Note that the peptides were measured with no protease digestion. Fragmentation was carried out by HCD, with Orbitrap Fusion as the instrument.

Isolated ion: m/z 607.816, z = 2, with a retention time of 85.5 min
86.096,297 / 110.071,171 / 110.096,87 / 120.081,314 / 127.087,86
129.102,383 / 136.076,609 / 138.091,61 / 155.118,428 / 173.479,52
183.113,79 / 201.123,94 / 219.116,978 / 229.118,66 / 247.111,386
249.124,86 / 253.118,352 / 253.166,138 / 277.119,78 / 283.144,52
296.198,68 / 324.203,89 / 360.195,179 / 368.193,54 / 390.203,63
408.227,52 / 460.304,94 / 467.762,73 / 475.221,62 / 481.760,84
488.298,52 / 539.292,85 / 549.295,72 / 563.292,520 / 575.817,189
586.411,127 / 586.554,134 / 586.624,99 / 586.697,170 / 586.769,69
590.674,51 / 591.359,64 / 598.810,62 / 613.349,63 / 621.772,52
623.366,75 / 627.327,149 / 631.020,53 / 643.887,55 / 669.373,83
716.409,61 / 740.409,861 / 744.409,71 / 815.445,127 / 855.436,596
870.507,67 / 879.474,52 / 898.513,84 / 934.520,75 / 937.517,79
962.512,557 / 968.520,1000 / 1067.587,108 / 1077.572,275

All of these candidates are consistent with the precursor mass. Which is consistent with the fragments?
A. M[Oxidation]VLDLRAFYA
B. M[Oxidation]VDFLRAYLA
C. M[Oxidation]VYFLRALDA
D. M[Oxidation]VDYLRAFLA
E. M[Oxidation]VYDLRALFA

Candidate A.

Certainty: 99%
Ions assigned: 86.096 (immonium L/I), 120.081 (immonium F), 136.076 (immonium Y), 183.113 (b2-CH4SO), 201.123 (internal LD-CO), 219.116 (a2), 229.118 (internal LD), 247.111 (b2), 253.118 (y2), 296.198 (b3-CH4SO), 360.195 (b3), 408.227 (b7^2), 475.221 (b4), 481.760 (b8^2), 488.298 (internal LRAF), 563.292 (b9^2), 575.817 (precursor-CH4SO^2), 598.810 (precursor-H2O^2), 627.327 (y5), 716.409 (a6), 740.409 (y6), 744.409 (b6), 815.445 (b7), 855.436 (y7), 898.513 (b8-CH4SO), 934.520 (a8), 962.512 (b8), 968.520 (y8), 1067.587 (y9)